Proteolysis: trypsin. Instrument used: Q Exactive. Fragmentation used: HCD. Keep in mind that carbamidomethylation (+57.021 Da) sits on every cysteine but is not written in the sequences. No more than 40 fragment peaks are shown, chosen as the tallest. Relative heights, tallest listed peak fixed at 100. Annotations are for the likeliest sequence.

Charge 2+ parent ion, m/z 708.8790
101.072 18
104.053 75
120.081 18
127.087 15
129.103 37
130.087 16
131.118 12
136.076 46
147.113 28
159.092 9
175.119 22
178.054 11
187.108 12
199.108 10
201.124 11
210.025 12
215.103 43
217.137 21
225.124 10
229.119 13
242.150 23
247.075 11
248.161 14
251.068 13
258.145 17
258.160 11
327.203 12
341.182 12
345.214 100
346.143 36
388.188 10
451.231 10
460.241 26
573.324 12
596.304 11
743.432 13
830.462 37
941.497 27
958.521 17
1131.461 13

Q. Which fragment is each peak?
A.
ion	m/z
y1	147.113
y2	248.161
y3	345.214
y4	460.241
y5	573.324
y7	743.432
y8	830.462
y9	958.521
b2	215.103
b3	346.143
y1-H2O	129.103
y1-NH3	130.087
y3-H2O	327.203
y9-NH3	941.497
a2	187.108
int. PT	199.108
int. ID-CO	201.124
int. ID	229.119
int. IQ	242.150
int. DM	247.075
int. SGI	258.145
immonium Q	101.072
immonium M	104.053

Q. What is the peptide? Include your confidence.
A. VDMIQSGIIDPTK (firm)